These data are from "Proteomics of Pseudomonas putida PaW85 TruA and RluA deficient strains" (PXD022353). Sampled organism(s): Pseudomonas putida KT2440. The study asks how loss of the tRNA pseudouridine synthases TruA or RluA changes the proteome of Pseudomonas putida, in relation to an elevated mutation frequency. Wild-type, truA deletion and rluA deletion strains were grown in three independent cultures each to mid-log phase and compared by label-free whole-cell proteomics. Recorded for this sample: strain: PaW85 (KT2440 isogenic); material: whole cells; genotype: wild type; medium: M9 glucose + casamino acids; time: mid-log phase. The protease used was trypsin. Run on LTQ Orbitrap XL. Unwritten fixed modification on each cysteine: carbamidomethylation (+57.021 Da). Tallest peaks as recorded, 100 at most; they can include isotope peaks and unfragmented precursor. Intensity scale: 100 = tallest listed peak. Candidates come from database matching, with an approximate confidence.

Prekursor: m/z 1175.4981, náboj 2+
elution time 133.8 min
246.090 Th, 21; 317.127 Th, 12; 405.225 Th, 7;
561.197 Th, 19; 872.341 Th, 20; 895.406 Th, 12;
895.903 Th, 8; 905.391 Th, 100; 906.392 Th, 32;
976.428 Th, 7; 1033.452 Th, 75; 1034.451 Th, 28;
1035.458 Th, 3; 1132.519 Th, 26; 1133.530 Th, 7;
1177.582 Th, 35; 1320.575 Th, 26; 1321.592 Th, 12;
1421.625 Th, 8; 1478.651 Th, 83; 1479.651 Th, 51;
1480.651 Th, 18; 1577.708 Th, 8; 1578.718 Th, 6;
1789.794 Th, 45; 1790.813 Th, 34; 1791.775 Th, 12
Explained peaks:
  405.225 y3
  905.391 y8
  976.428 y9
  1033.452 y10
  1132.519 y11
  1320.575 y13
  1421.625 y14
  1478.651 y15
  1577.708 y16
  1789.794 y18
  895.406 y18²⁺
  246.090 b2
  317.127 b3
  561.197 b5
  872.341 b8
  895.903 y18²⁺ isotope
  906.392 y8 isotope
  1034.451 y10 isotope
  1035.458 y10 2nd isotope
  1133.530 y11 isotope
  1479.651 y15 isotope
  1480.651 y15 2nd isotope
  1578.718 y16 isotope
  1790.813 y18 isotope
Proposed peptide: MNAEDPDVGTGMVGAPACGDVMR [high, 99%]
Chemical formula: C93H152N28O35S4; Calculated mass: 2348.9858 Da; Precursor mass error: -1.8 ppm; Matched intensity: 92%; Cleavages seen: 12 of 22; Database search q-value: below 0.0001; Species: Pseudomonas putida; Order not fixed by the main ion series: M1-N2, E4-D5, P6-D7, G11-M12, P16-D20, V21-R23